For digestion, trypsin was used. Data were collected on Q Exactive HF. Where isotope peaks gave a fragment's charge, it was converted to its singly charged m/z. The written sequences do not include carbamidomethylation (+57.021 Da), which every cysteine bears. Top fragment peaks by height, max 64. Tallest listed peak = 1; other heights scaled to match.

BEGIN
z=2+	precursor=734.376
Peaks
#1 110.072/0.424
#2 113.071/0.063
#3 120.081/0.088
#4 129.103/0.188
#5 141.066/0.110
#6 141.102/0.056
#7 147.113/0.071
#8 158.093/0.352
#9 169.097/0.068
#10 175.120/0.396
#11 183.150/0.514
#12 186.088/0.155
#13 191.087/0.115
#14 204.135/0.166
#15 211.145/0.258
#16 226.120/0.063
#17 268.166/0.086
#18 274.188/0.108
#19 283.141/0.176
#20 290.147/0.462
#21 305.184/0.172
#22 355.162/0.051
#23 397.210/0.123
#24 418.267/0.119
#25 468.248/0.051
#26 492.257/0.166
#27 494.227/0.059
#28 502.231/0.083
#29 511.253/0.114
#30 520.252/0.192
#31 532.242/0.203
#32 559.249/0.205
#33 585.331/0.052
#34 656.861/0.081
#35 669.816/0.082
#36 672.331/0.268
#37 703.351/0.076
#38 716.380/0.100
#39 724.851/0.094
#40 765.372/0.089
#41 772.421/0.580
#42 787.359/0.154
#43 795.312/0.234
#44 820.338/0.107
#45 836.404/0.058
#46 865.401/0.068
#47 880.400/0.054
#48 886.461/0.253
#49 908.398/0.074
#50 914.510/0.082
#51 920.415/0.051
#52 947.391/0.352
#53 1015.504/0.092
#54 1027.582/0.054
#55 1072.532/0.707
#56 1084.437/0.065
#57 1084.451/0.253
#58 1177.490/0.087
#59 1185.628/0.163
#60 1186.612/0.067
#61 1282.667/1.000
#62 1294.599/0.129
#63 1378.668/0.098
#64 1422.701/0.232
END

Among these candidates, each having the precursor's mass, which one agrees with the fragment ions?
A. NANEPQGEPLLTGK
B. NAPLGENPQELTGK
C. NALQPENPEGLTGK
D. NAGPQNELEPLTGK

Answer: B
Match counts for b and y ions: 6 for A, 12 for B, 6 for C and 6 for D.

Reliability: 99%
Assigned peaks: 1282.67 (y12); 1072.53 (y10); 772.42 (y7); 158.09 (a2); 886.46 (y8); 129.10 (y1-H2O); 283.14 (b3); 305.18 (y3); 204.14 (y2); 1185.63 (y11); 186.09 (b2); 397.21 (PLGE internal); 418.27 (y4); 511.25 (PLGEN internal); 1015.50 (y9); 268.17 (PLG internal); 147.11 (y1); 468.25 (PQEL internal); 355.16 (PQE internal)